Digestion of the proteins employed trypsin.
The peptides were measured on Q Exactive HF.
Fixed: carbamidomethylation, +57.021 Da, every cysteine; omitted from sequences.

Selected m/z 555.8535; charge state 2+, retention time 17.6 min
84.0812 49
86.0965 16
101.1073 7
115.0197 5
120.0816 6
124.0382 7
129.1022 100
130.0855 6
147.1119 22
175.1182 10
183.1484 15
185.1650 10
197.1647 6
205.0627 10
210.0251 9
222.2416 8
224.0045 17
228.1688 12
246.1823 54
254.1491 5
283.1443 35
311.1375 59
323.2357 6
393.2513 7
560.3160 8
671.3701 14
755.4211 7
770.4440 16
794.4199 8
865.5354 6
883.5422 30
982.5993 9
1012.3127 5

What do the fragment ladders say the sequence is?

Precursor m/z 555.8535, charge 2+, neutral mass 1109.692 Da.

Beginning at water plus a proton (19.018), read the y ions from the C-terminus:
y1 147.1119: +128.0941 = K
y2 246.1823: +99.0704 = V
y(n) 671.3701: +425.1878 = a gap of unknown composition
y(n) 770.4440: +99.0739 = V
y(n) 883.5422: +113.0982 = L/I
y(n) 982.5993: +99.0571 = V
MH+ exceeds the last y ion by 128.10, corresponding to K

The b ladder begins at 1.007 (a proton) and is read from the N-terminus:
b2 228.1688: +227.1615 = a gap consistent with K + V
b(n) 865.5354: +637.3666 = a gap of unknown composition
Remainder from the last b ion to MH+ minus water: 227.15 = a gap consistent with A + R, or K + V

So far the sequence reads KVLV{425.1878}VK, with masses in place of the unread parts. Any L could be I.

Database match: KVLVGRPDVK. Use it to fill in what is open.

425.1878 Da is GRPD, whose residues add up to 425.202.
Peptide mass: 1109.692 Da (calculated).

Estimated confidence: very high
Matched peaks: 84.08 Imm-K-17; 86.10 Imm-L/I; 101.11 a1; 129.10 y1-18; 130.09 y1-17; 147.11 y1; 228.17 b2; 246.18 y2; 671.37 y6; 770.44 y7; 865.54 b8; 883.54 y8; 982.60 y9